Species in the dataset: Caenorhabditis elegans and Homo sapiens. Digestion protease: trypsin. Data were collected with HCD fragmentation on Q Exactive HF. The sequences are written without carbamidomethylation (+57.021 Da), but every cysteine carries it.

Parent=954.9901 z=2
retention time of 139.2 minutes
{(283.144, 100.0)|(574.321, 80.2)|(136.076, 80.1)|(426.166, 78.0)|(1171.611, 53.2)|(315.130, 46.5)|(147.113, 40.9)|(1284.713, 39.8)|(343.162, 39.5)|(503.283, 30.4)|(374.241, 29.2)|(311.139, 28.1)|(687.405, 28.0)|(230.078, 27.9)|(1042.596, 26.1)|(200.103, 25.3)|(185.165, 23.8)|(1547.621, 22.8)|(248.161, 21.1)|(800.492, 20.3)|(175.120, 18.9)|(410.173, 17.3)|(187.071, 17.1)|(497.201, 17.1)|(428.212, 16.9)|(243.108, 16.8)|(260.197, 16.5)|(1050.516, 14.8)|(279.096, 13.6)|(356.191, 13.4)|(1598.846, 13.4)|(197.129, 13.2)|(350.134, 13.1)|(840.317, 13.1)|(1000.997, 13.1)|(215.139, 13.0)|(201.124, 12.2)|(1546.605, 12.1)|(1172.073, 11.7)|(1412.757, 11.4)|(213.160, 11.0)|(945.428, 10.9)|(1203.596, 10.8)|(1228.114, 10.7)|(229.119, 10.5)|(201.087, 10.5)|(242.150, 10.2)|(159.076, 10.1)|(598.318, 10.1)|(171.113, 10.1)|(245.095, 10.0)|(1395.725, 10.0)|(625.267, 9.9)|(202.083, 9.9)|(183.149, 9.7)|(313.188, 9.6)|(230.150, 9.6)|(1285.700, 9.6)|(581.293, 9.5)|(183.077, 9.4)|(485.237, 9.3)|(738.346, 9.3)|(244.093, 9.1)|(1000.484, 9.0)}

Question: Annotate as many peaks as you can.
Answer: [(147.113, "y1 +K"), (260.197, "y2 +L"), (374.241, "y3 +N"), (503.283, "y4 +E"), (574.321, "y5 +A"), (687.405, "y6 +I"), (800.492, "y7 +L"), (1042.596, "y9 +NQ"), (1284.713, "y11 +LE"), (1412.757, "y12 +Q"), (1598.846, "y14 +DA"), (311.139, "b2 +FY"), (426.166, "b3 +D"), (497.201, "b4 +A"), (625.267, "b5 +Q"), (738.346, "b6 +L"), (283.144, "a2"), (159.076, "internal-DA-CO"), (183.077, "internal-AE-H2O"), (187.071, "internal-DA"), (200.103, "internal-AQ"), (201.087, "internal-AE"), (242.150, "internal-QL"), (243.108, "internal-NQ"), (244.093, "internal-EN"), (279.096, "internal-YD"), (313.188, "internal-AQL"), (315.130, "internal-DAQ"), (350.134, "internal-YDA"), (356.191, "internal-NQL"), (428.212, "internal-DAQL"), (485.237, "internal-QLEN"), (136.076, "Y immonium")]

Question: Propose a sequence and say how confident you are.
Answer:
1. FYDAQLENQLIAENLK	near certain, 99%

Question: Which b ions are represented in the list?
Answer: b2, b3, b4, b5 and b6.

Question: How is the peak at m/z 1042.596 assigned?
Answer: Identity of m/z 1042.596: y9 - the last 9 residues (NQLIAENLK), charge 1+.